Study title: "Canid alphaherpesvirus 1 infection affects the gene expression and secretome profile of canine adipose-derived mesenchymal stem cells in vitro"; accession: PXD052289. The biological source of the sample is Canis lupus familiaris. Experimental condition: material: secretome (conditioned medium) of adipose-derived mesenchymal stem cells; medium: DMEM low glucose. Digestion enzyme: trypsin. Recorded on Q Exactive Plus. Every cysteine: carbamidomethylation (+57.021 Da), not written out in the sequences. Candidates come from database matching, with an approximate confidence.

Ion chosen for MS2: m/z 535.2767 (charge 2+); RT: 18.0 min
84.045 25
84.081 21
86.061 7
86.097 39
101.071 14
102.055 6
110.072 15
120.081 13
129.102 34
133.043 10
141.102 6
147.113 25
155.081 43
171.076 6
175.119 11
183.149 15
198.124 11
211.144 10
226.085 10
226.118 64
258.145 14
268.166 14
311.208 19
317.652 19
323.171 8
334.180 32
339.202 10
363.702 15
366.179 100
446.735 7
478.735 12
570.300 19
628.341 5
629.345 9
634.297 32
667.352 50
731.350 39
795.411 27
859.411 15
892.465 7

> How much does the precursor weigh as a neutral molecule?
Take the m/z, subtract 1.00728, multiply what remains by 2, and you get 1068.539 Da.

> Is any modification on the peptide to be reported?
Yes, it is modified: oxidation on M9.

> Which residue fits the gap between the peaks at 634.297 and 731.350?
The difference is 97.053, which corresponds to proline (P), residue mass 97.053.

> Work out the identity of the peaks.
86.10 → immonium L/I
175.12 → y1
183.15 → a2
211.14 → b2
226.12 → int. PGA
268.17 → b3
311.21 → a4
317.65 → y6 2+
323.17 → int. PGAP
334.18 → y7-CH4SO 2+
339.20 → b4
366.18 → y7 2+
446.74 → y10-CH4SO 2+
478.74 → y10 2+
570.30 → y6-CH4SO
634.30 → y6
667.35 → y7-CH4SO
731.35 → y7
795.41 → y9-CH4SO
859.41 → y9
892.47 → y10-CH4SO

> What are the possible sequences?
IPGAPPASM[+15.9949]GR 0.99

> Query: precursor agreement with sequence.
The error is +0.2 ppm relative to the theoretical m/z of 535.2766.

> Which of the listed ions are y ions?
y1, y6, y7, y9 and y10.

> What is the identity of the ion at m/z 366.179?
The identity of the m/z 366.179 peak is y7 2+: the last 7 residues (PPASMGR), charge 2+.